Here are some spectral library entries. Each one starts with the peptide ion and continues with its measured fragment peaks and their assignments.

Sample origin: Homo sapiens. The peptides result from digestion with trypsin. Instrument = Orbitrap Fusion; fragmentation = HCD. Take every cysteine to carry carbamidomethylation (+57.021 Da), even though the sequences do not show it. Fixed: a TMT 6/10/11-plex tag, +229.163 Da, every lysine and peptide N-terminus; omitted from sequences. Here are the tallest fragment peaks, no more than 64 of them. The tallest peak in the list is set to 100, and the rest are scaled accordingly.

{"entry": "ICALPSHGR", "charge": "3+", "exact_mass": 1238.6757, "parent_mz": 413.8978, "mz_array": [133.043, 136.075, 138.067, 158.093, 165.621, 173.150, 175.118, 200.108, 208.072, 225.097, 226.250, 226.280, 228.619, 230.169, 232.139, 237.122, 238.147, 248.181, 252.146, 277.143, 287.191, 295.150, 301.206, 303.224, 310.113, 312.177, 315.259, 325.188, 331.217, 343.253, 352.170, 360.280, 369.197, 376.274, 382.183, 385.248, 399.208, 412.275, 416.306, 426.293, 444.300, 447.311, 456.230, 475.289, 483.309, 501.325, 503.284, 517.354, 527.337, 530.246, 535.271, 536.261, 540.297, 544.359, 545.347, 546.331, 553.282, 562.336, 574.320, 680.410, 687.398, 693.309, 708.409, 823.229], "intensity_array": [9, 100, 4, 8, 6, 4, 45, 4, 4, 16, 5, 11, 3, 31, 8, 4, 4, 7, 9, 13, 6, 7, 4, 6, 4, 9, 6, 4, 36, 25, 5, 14, 13, 7, 6, 4, 40, 16, 9, 4, 44, 4, 23, 7, 5, 7, 63, 6, 18, 27, 5, 10, 6, 3, 35, 29, 65, 5, 44, 6, 3, 8, 4, 3], "ann": ["imm C(cam)", "", "", "y1-NH3", "", "", "y1", "", "", "", "", "", "y4 2+", "cleaved tag", "y2", "", "", "", "", "y5 2+", "", "", "", "", "", "", "a1", "", "", "b1", "y3-NH3", "", "y3", "", "", "", "", "", "", "", "", "", "y4", "a2", "", "", "b2", "", "", "", "y5-H2O", "y5-NH3", "", "", "", "", "y5", "", "b3", "", "b4", "", "", ""]}
Match probability: 99%

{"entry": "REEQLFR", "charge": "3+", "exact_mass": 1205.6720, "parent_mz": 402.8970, "mz_array": [120.080, 136.075, 158.093, 173.148, 175.118, 175.156, 186.153, 188.158, 226.270, 230.169, 244.163, 248.180, 301.206, 303.223, 305.161, 308.684, 322.186, 322.681, 331.218, 343.253, 344.207, 369.244, 372.713, 374.260, 376.275, 386.709, 394.274, 399.254, 413.251, 423.218, 429.254, 430.281, 433.268, 435.270, 463.307, 464.309, 470.292, 475.346, 476.779, 480.317, 489.367, 490.776, 498.280, 514.317, 521.777, 525.794, 526.856, 534.342, 546.301, 558.379, 563.328, 576.390, 602.395, 613.388, 615.400, 627.327, 629.418, 631.423, 632.420, 644.354, 647.427, 650.441, 651.432, 665.450], "intensity_array": [34, 6, 7, 15, 30, 10, 4, 4, 8, 54, 6, 100, 5, 5, 6, 6, 13, 10, 11, 3, 3, 8, 8, 7, 42, 15, 27, 4, 4, 5, 15, 4, 5, 8, 11, 12, 3, 8, 6, 4, 7, 4, 7, 6, 21, 5, 6, 4, 8, 18, 5, 4, 5, 4, 4, 4, 6, 3, 6, 4, 5, 4, 6, 4], "ann": ["imm F", "", "y1-NH3", "", "y1", "", "", "", "", "cleaved tag", "", "", "", "", "y2-NH3", "", "y2", "b3 2+", "", "", "", "", "", "", "", "b4 2+", "", "", "", "", "", "", "", "y3", "", "", "", "", "", "", "", "", "b2-NH3", "", "", "", "", "", "y4-NH3", "", "y4", "", "", "", "", "b3-NH3", "", "", "", "b3", "", "", "", ""]}
Match probability: 99%

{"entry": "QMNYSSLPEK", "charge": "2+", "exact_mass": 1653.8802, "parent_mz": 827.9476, "mz_array": [136.075, 173.149, 175.119, 175.156, 186.152, 188.159, 229.165, 230.170, 247.197, 248.179, 330.232, 345.195, 358.228, 376.275, 432.230, 445.245, 461.274, 463.305, 473.328, 489.268, 505.317, 567.294, 575.312, 591.370, 595.292, 602.370, 603.314, 604.303, 662.407, 694.363, 715.456, 738.379, 763.879, 766.375, 791.448, 802.487, 819.429, 853.403, 864.389, 866.408, 889.519, 912.443, 922.428, 940.438, 963.494, 995.455, 1025.526, 1035.511, 1052.569, 1053.523, 1062.552, 1166.615, 1279.618, 1297.646, 1312.649, 1425.716, 1479.730, 1480.736, 1481.722, 1496.755, 1497.748, 1498.746, 1499.740, 1502.724], "intensity_array": [5, 7, 9, 9, 5, 10, 6, 100, 5, 7, 19, 8, 38, 38, 5, 4, 5, 8, 5, 17, 4, 5, 5, 4, 9, 77, 19, 4, 5, 5, 10, 12, 4, 13, 7, 10, 11, 18, 4, 10, 13, 9, 13, 32, 9, 6, 11, 9, 7, 20, 4, 8, 5, 9, 4, 4, 4, 5, 6, 9, 21, 23, 23, 4], "ann": ["imm Y", "", "", "", "", "", "", "cleaved tag", "", "", "a1", "", "b1", "y1", "", "", "a2", "", "", "b2", "y2", "", "a3", "", "", "y3", "b3", "", "", "", "y4", "a4", "", "b4", "", "y5", "p-NH3 2+", "b5", "", "", "y6", "a6", "b6-H2O", "b6", "", "", "a7", "b7-H2O", "", "b7", "", "y8", "b9", "", "", "", "", "", "", "", "", "", "", ""]}
Match probability: 99%

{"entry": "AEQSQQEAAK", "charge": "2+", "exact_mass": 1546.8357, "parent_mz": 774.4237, "mz_array": [176.158, 188.159, 198.692, 226.271, 230.170, 273.211, 301.207, 302.396, 376.276, 402.252, 430.249, 431.245, 447.314, 518.348, 519.342, 530.316, 558.304, 617.342, 645.340, 647.390, 662.368, 745.400, 746.390, 758.430, 765.418, 765.911, 873.461, 901.457, 903.506, 944.420, 973.508, 990.534, 991.550, 1002.511, 1030.496, 1101.541, 1118.596, 1172.557, 1173.578, 1190.584, 1247.637, 1318.676, 1372.683, 1373.707, 1374.709, 1389.726, 1390.717, 1391.710, 1393.724], "intensity_array": [5, 10, 4, 27, 100, 19, 33, 4, 39, 19, 45, 5, 33, 37, 5, 9, 28, 11, 26, 21, 6, 11, 6, 8, 14, 27, 7, 17, 12, 5, 5, 19, 7, 10, 38, 27, 12, 21, 6, 8, 12, 16, 8, 11, 12, 25, 54, 57, 35], "ann": ["", "", "", "", "cleaved tag", "a1", "b1", "", "y1", "a2", "b2", "", "y2", "y3", "", "a3", "b3", "a4", "b4", "y4", "", "", "", "y5-NH3", "p-H2O 2+", "p-NH3 2+", "a6", "b6", "y6", "", "y7-NH3", "y7", "", "", "b7", "b8", "y8", "b9", "", "", "y9", "", "", "", "", "", "", "", ""]}
Match probability: 99%

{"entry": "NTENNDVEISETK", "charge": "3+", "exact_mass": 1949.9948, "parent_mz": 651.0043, "mz_array": [158.092, 173.150, 175.119, 175.157, 188.160, 189.087, 197.128, 201.123, 212.066, 215.139, 217.081, 226.271, 230.077, 230.169, 232.140, 248.181, 278.652, 287.656, 301.243, 329.239, 331.217, 344.120, 344.216, 376.274, 401.697, 422.277, 433.182, 433.297, 442.188, 445.259, 450.701, 459.213, 459.308, 477.323, 561.325, 572.360, 574.303, 588.346, 606.360, 628.362, 641.363, 675.382, 688.344, 693.397, 703.400, 802.394, 806.485, 807.478, 900.383, 901.416, 917.411, 919.431, 935.526, 969.523, 972.490, 973.508, 1016.479, 1069.478, 1141.603, 1142.613, 1143.609, 1144.618, 1145.535, 1146.560], "intensity_array": [6, 6, 14, 6, 5, 5, 5, 5, 5, 7, 5, 19, 7, 78, 21, 6, 6, 5, 6, 7, 5, 7, 13, 48, 6, 5, 6, 11, 7, 15, 11, 14, 5, 52, 5, 6, 30, 6, 22, 5, 5, 14, 28, 69, 12, 10, 16, 5, 13, 5, 100, 6, 13, 5, 11, 6, 14, 5, 5, 19, 21, 22, 38, 16], "ann": ["", "", "", "", "", "SE-CO internal", "", "IS internal", "", "", "SE internal", "", "ND internal", "cleaved tag", "", "", "", "", "", "", "", "NND internal", "b1", "y1", "", "", "", "", "", "b2", "", "", "y2-H2O", "y2", "", "", "b3", "y3-H2O", "y3", "", "", "y4-H2O", "b4", "y4", "", "b5", "y5", "", "b6-NH3", "", "b6", "", "y6", "", "", "", "b7", "", "", "", "", "", "b8", ""]}
Match probability: 99%